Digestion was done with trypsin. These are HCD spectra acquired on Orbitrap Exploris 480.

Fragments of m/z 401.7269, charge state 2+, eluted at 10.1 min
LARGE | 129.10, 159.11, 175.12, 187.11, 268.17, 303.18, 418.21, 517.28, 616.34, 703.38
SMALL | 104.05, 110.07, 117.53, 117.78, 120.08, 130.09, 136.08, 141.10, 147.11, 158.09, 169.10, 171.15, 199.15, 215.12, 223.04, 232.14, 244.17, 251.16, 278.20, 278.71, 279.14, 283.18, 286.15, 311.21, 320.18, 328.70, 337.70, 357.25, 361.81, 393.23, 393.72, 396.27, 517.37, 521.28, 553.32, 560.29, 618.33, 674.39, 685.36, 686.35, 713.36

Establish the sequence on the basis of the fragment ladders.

Converting the precursor at m/z 401.7269 (2+) to neutral mass gives 801.439 Da.

Start at 19.018 (water plus a proton) and follow the y series from the C-terminus:
y1 175.12: +156.10 = R
y2 232.14: +57.02 = G
y3 303.18: +71.04 = A
y4 418.21: +115.03 = D
y5 517.28: +99.07 = V
y6 616.34: +99.06 = V
y7 703.38: +87.04 = S
Subtract the last y ion from the whole peptide (MH+): 99.07 = V

The match is the peptide VSVVDAGR. Its calculated mass is 801.434 Da.

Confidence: 99%
Annotated peaks:
158.09  y(1)-NH3
159.11  a(2)
169.10  b(2)-H2O
171.15  internal VV-CO
175.12  y(1)
187.11  b(2)
199.15  internal VV
215.12  y(2)-NH3
232.14  y(2)
268.17  b(3)-H2O
286.15  y(3)-NH3
303.18  y(3)
418.21  y(4)
517.28  y(5)
616.34  y(6)
685.36  y(7)-H2O
686.35  y(7)-NH3
703.38  y(7)